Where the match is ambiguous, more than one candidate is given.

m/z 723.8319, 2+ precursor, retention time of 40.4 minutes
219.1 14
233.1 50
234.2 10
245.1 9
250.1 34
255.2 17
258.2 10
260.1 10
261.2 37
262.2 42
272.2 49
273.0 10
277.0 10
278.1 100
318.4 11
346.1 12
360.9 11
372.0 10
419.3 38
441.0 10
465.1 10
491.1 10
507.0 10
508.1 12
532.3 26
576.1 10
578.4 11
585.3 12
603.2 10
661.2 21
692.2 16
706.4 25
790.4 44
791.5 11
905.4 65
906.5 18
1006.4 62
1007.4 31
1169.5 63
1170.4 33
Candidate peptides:
* YNYTDEELFPR (secure)
Calculated monoisotopic mass: 1445.6463 Da
Precursor error: +2.0 ppm
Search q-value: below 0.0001
From protein: Uncharacterized protein YdjG (ydjG, O34434)
Position in protein: 227-237
Measured neutral mass: 1445.649 Da
Annotated peaks: 250.1 = a2, 260.1 = b2-H2O, 272.2 = y2, 278.1 = b2, 419.3 = y3, 441.0 = b3, 532.3 = y4, 585.3 = y9++, 661.2 = y5, 790.4 = y6, 791.5 = y6 13C, 905.4 = y7, 906.5 = y7 13C, 1006.4 = y8, 1007.4 = y8 13C, 1169.5 = y9, 1170.4 = y9 13C

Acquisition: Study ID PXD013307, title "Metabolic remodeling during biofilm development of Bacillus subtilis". The sample was prepared from Bacillus subtilis subsp. subtilis NCIB 3610 = ATCC 6051 = DSM 10. Sample conditions: strain: NCIB 3610; material: pellicle biofilm cells; time: 32 h. Proteins were digested with trypsin. Method used for fragmentation: HCD. Fragments were measured at unit resolution, so match them within 0.5 m/z.